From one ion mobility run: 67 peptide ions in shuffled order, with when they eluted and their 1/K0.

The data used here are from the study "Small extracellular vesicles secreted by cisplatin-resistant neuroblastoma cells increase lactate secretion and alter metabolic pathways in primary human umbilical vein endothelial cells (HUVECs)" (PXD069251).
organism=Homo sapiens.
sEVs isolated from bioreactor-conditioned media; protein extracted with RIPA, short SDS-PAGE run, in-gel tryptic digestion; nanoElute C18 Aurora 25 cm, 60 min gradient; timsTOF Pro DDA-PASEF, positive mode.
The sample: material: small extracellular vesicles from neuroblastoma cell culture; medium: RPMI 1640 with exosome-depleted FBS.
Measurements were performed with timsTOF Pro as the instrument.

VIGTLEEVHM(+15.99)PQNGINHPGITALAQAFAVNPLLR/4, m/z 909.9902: 51.2 min, 1/K0 1.113
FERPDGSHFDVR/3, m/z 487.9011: 17.5 min, 1/K0 0.824
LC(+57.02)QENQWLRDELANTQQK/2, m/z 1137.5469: 31.0 min, 1/K0 1.205
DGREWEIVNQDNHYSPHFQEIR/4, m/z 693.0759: 30.5 min, 1/K0 0.921
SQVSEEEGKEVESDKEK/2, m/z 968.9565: 9.7 min, 1/K0 1.123
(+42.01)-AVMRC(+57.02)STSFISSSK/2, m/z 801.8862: 19.3 min, 1/K0 1.062
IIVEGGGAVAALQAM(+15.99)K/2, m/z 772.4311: 30.9 min, 1/K0 1.156
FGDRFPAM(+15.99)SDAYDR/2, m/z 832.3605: 21.1 min, 1/K0 1.068
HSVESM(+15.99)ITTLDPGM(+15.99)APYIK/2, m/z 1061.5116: 32.1 min, 1/K0 1.178
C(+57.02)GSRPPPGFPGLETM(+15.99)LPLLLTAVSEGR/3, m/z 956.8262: 55.9 min, 1/K0 1.005
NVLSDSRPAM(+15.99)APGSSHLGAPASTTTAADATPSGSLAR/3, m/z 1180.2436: 25.2 min, 1/K0 1.108
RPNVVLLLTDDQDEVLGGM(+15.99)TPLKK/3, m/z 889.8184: 40.3 min, 1/K0 1.056
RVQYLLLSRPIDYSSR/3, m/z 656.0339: 30.5 min, 1/K0 0.908
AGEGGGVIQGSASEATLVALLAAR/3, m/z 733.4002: 51.7 min, 1/K0 1.006
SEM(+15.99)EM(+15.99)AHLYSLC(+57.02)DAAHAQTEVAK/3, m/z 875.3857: 24.3 min, 1/K0 1.071
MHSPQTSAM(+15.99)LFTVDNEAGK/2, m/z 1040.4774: 25.4 min, 1/K0 1.166
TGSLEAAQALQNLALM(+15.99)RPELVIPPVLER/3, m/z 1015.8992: 55.5 min, 1/K0 1.128
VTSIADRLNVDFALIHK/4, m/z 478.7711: 39.0 min, 1/K0 0.788
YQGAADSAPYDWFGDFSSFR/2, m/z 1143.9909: 54.1 min, 1/K0 1.248
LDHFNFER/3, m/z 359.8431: 20.3 min, 1/K0 0.699
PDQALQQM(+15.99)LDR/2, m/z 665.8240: 18.3 min, 1/K0 0.938
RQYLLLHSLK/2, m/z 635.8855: 20.9 min, 1/K0 0.971
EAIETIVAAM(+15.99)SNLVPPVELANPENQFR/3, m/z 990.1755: 52.7 min, 1/K0 0.999
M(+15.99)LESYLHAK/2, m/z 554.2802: 16.1 min, 1/K0 0.900
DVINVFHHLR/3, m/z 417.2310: 27.5 min, 1/K0 0.740
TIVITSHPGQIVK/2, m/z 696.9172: 21.6 min, 1/K0 1.008
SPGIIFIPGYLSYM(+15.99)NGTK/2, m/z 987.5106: 49.0 min, 1/K0 1.149
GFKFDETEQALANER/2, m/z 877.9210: 28.8 min, 1/K0 1.073
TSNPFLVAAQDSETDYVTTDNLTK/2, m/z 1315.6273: 44.3 min, 1/K0 1.345
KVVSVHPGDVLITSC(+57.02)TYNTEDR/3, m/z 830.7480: 26.4 min, 1/K0 0.951
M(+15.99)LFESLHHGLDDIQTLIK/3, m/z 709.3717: 44.5 min, 1/K0 0.949
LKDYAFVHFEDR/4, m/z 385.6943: 26.1 min, 1/K0 0.748
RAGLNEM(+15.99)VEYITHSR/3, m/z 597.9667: 20.4 min, 1/K0 0.853
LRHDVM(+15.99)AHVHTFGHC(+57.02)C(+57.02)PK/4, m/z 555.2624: 9.9 min, 1/K0 0.849
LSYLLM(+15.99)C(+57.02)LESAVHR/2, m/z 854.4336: 44.6 min, 1/K0 1.138
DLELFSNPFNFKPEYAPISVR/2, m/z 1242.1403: 54.5 min, 1/K0 1.328
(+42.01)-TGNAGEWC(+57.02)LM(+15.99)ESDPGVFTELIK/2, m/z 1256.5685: 56.6 min, 1/K0 1.288
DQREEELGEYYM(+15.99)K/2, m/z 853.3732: 20.2 min, 1/K0 1.068
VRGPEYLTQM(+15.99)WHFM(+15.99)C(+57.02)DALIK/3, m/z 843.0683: 38.2 min, 1/K0 0.943
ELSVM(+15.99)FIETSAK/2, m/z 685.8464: 34.9 min, 1/K0 0.979
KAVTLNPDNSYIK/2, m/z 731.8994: 20.3 min, 1/K0 1.016
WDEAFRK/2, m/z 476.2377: 14.3 min, 1/K0 0.802
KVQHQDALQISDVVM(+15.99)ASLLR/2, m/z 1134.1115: 39.3 min, 1/K0 1.239
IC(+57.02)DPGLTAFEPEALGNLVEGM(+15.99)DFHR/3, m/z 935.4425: 51.0 min, 1/K0 1.144
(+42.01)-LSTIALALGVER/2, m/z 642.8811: 50.0 min, 1/K0 1.010
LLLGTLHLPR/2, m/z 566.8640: 36.4 min, 1/K0 0.909
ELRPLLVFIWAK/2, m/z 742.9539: 52.1 min, 1/K0 1.022
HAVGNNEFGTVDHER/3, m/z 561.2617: 11.6 min, 1/K0 0.862
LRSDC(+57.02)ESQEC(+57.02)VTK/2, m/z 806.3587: 9.6 min, 1/K0 1.028
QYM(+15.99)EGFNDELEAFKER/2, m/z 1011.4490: 32.4 min, 1/K0 1.136
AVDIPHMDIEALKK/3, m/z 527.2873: 31.2 min, 1/K0 0.797
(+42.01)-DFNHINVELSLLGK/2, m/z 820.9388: 47.5 min, 1/K0 1.082
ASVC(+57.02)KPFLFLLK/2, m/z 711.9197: 42.0 min, 1/K0 1.038
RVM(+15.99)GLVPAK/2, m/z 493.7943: 11.5 min, 1/K0 0.838
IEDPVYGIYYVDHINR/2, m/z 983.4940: 39.4 min, 1/K0 1.144
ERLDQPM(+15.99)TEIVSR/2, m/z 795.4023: 18.0 min, 1/K0 1.011
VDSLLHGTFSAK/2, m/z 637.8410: 24.1 min, 1/K0 0.965
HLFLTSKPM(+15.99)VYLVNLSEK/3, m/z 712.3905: 36.4 min, 1/K0 0.914
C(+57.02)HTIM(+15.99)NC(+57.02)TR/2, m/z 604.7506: 8.8 min, 1/K0 0.864
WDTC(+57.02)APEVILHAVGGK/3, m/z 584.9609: 41.7 min, 1/K0 0.865
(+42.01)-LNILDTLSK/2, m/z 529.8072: 49.6 min, 1/K0 0.870
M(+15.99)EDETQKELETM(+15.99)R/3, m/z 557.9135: 11.6 min, 1/K0 0.833
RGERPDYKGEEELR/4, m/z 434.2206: 10.1 min, 1/K0 0.787
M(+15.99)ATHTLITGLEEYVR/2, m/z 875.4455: 37.6 min, 1/K0 1.101
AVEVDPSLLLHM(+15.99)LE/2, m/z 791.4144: 51.1 min, 1/K0 1.037
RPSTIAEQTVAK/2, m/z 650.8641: 11.0 min, 1/K0 0.950
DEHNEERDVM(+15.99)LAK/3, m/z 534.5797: 11.1 min, 1/K0 0.816